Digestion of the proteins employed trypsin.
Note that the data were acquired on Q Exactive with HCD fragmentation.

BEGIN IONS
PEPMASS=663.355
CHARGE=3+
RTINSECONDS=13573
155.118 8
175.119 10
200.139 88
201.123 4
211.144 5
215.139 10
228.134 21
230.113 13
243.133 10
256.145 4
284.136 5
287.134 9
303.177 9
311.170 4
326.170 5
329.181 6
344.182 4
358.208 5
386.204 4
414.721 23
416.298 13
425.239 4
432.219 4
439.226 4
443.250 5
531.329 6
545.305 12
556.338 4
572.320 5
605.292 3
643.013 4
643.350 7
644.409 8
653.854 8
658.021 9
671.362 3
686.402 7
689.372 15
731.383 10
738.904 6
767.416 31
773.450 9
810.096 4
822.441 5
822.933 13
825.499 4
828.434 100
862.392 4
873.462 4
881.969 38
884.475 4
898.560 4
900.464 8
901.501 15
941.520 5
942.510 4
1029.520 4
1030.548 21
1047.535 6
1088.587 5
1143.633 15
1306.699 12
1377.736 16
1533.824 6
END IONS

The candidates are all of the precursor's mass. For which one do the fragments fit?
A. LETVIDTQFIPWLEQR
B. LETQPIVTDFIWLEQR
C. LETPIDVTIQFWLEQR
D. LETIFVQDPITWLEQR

A
Matched b and y ions stand at 18 for A, 11 for B, 9 for C and 9 for D.

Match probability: 99%
What each peak is:
175.119 → y1+
215.139 → a2+
243.133 → b2+
303.177 → y2+
326.170 → b3-H2O+
344.182 → b3+
414.721 → y6++
425.239 → b4-H2O+
432.219 → y3+
443.250 → b4+
545.305 → y4+
556.338 → b5+
671.362 → b6+
731.383 → y5+
822.933 → y13++
828.434 → y6+
873.462 → y14++
900.464 → b8+
941.520 → y7+
1029.520 → b9-H2O+
1047.535 → b9+
1088.587 → y8+